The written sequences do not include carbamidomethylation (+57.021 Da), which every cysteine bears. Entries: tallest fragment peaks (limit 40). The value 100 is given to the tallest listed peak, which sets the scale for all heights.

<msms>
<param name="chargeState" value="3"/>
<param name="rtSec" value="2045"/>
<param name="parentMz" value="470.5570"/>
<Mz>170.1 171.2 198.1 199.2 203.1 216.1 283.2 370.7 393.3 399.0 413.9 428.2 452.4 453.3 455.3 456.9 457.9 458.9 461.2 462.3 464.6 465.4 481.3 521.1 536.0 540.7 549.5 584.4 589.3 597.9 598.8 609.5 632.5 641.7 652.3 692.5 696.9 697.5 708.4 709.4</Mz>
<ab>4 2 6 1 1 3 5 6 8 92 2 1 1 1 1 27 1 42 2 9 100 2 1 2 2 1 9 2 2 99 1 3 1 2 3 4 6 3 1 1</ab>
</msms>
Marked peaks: y5^2 = 370.7, y7^2 +GD = 456.9, y9^2 +GQ = 549.5, y10^2 +P = 597.9, y10^3 = 399.0, b2 +QS = 216.1, b8^2 = 413.9, b2-H2O = 198.1, b7-H2O = 652.3, b9-H2O^2 = 462.3, b11-H2O^2 = 609.5, y10-H2O^3 or y10-NH3^3 = 393.3, precursor-H2O^3 = 464.6
Candidate: QSPGQGDRDFFR
Certainty: near certain, 99%
Mods: none
Chemical formula: C60H88N20O20
Theoretical neutral mass: 1408.6484 Da
Precursor mass error: +0.6 ppm
Explained intensity: 80%
Cleavages seen: 5 of 11
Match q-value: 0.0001
Species: Staphylococcus aureus
Observed mass: 1408.649 Da

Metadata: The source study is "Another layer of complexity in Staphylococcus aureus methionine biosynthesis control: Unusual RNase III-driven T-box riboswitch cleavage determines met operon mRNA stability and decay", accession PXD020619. Derived from Staphylococcus aureus subsp. aureus str. Newman. Sample details: strain: Newman; material: cells; medium: chemically defined medium without methionine; treatment: methionine addition after methionine deprivation; dose: 10 mM methionine; time: 240 min after methionine addition; method: Orbitrap Elite, label-free. The digesting enzyme was trypsin. MS2 fragmentation method: CID. Low-resolution MS/MS; allow 0.5 m/z on fragment masses.